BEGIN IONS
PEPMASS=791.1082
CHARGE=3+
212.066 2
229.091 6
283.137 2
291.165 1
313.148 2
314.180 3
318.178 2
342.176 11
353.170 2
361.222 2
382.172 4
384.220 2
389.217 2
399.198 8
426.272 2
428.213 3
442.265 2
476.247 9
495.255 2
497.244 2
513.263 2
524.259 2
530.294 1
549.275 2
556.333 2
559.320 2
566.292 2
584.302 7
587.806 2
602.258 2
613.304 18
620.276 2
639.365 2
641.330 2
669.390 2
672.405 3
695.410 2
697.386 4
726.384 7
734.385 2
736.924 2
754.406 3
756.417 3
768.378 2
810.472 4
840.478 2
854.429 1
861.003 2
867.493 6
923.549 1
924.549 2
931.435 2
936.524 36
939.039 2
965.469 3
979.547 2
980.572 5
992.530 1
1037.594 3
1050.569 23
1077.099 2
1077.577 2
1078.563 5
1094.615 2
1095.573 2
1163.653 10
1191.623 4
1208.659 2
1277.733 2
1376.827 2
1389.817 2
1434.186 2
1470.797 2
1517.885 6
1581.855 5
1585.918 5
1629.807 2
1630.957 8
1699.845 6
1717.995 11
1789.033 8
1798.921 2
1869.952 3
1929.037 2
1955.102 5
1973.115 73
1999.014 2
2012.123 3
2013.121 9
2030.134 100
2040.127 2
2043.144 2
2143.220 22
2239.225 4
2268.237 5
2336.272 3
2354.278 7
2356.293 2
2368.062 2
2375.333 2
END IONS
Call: NNLGPSASLQLLLNPLLHGGASGK
Estimated confidence: firm
Elemental formula: C104H175N31O32
Monoisotopic mass: 2370.3019 Da
Backbone bonds with an ion: 16 of 23
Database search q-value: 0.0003
Order not fixed by the main ion series: P5-S6, P15-L16, G19-A21, S22-K24
What each peak is: b_2-NH3 212.066 | b_2 229.091 | y_3 291.165 | internal-GPSA 313.148 | a_3 314.180 | b_3 342.176 | b_4-NH3 382.172 | b_4 399.198 | internal-SLQL 442.265 | y_6 476.247 | internal-PSASLQ 584.302 | y_7 613.304 | y_14^2+ 695.410 | y_8 726.384 | b_9 854.429 | y_10 936.524 | b_10-NH3 965.469 | y_11 1050.569 | b_11-H2O 1077.577 | b_11-NH3 1078.563 | b_11 1095.573 | y_12 1163.653 | b_12-NH3 1191.623 | b_12 1208.659 | y_14 1389.817 | y_15 1517.885 | y_16 1630.957 | y_17 1717.995 | y_18 1789.033 | y_20-H2O 1955.102 | y_20 1973.115 | y_21-H2O 2012.123 | y_21-NH3 2013.121 | y_21 2030.134 | y_22 2143.220 | y_23-H2O 2239.225

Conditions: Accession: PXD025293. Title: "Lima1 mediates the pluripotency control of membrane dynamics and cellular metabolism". Source species: Mus musculus. Sample conditions: treatment: proximity-dependent biotinylation of Lima1 interactors; extract: anti-biotin antibody enrichment of biotinylated peptides. The digest was prepared with trypsin. The experiment used timsTOF Pro as its mass spectrometer. The software merged each recognised isotope cluster into one peak at charge 1.